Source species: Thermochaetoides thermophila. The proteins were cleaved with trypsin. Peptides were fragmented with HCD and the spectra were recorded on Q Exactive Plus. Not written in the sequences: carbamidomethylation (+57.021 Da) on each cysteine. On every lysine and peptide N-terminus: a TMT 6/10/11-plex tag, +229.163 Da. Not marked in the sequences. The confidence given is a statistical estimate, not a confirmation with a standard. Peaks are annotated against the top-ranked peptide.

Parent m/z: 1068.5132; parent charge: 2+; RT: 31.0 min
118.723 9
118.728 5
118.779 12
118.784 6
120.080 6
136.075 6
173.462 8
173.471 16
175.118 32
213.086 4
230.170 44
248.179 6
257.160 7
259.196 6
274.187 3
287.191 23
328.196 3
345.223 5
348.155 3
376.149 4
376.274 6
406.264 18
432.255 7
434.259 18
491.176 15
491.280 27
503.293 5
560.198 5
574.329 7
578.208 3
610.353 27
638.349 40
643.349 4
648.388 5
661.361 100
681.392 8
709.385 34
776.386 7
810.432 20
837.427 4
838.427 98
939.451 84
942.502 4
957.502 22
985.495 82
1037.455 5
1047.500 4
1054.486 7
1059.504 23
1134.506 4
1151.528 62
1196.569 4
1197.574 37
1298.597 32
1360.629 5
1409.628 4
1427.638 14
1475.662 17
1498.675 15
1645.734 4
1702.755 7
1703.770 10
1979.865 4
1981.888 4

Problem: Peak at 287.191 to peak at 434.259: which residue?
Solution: The observed gap, 147.068, agrees with the residue mass of phenylalanine (F), 147.068.

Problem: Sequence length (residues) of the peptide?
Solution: Peptide length = 18 residues.

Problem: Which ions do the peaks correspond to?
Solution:
mz,ion
175.12,y1 +R
274.19,y2 +V
345.22,y3 +A
432.26,y4 +S
503.29,y5 +A
574.33,y6 +A
661.36,y7 +S
776.39,y8 +D
939.45,y9 +Y
1054.49,y10 +D
1151.53,y11 +P
1298.60,y12 +F
1427.64,y13 +E
1498.68,y14 +A
1645.73,y15 +F
1702.76,y16 +G
287.19,b1 +G
434.26,b2 +F
491.28,b3 +G
638.35,b4 +F
709.39,b5 +A
838.43,b6 +E
985.50,b7 +F
1197.57,b9 +PD
1360.63,b10 +Y
1475.66,b11 +D
257.16,y2-NH3
328.20,y3-NH3
643.35,y7-H2O
1037.46,y10-NH3
1134.51,y11-NH3
1409.63,y13-H2O
259.20,a1
406.26,a2
610.35,a4
681.39,a5
810.43,a6
957.50,a7
1059.50,precursor-H2O 2+
213.09,internal-PD
348.16,internal-FAE
376.15,internal-PDY
491.18,internal-PDYD
578.21,internal-PDYDS
120.08,imm(F)
136.08,imm(Y)
230.17,intact tag
1703.77,y16 isotope

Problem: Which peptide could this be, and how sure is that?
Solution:
  GFGFAEFPDYDSAASAVR, 0.99

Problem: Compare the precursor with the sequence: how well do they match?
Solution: theoretical_mz=1068.5154; error=-2.1 ppm.

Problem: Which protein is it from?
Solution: Putative polyadenylation factor (CTHT_0057470, G0SCJ6, Chaetomium thermophilum), residues 50 to 67.

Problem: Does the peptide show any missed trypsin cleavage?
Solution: Count: 0.

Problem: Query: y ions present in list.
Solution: y1, y2, y3, y4, y5, y6, y7, y8, y9, y10, y11, y12, y13, y14, y15 and y16.